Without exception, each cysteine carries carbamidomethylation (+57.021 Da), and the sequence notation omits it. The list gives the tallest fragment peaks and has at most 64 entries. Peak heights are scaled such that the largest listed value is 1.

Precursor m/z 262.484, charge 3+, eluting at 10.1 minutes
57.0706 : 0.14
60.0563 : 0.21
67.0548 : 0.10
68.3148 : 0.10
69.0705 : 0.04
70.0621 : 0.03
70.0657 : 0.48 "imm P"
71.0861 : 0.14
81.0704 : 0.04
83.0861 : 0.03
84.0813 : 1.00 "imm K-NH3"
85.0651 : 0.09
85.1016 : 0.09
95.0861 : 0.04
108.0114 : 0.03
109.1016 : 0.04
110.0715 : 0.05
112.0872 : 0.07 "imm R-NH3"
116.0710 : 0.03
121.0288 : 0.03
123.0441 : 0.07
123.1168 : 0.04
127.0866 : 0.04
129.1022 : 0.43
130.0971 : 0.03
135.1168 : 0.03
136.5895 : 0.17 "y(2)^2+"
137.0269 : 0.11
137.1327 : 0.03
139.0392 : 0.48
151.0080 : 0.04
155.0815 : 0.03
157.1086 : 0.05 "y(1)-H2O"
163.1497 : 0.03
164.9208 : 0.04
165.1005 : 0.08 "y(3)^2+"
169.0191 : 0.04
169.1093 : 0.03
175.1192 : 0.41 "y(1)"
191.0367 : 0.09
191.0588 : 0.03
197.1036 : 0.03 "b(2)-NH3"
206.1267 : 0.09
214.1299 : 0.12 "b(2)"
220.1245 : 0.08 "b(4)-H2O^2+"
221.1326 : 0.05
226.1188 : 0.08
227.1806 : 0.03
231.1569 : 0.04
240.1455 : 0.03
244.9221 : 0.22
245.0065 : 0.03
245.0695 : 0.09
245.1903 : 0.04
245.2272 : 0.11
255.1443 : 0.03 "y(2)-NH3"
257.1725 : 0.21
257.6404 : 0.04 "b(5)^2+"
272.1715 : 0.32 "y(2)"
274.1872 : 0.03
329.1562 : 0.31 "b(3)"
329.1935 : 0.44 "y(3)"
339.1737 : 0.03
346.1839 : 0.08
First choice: RGDKGPR
ID confidence: good, 85%
PTMs: none
Chemical formula: C31H56N14O10
Calculated mass: 784.4304 Da
Share of listed intensity explained: 48%
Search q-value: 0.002
Species: Homo sapiens
Precursor neutral mass: 784.430 Da
Residues the ladder does not order: R1-G2

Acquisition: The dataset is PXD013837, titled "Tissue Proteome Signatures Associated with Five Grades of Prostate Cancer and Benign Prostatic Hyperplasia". Sample: Homo sapiens. Sample conditions: material: prostate tissue; clinical group: benign prostatic hyperplasia. Protease: trypsin. For these measurements the instrument was Q Exactive and fragmentation was done by HCD.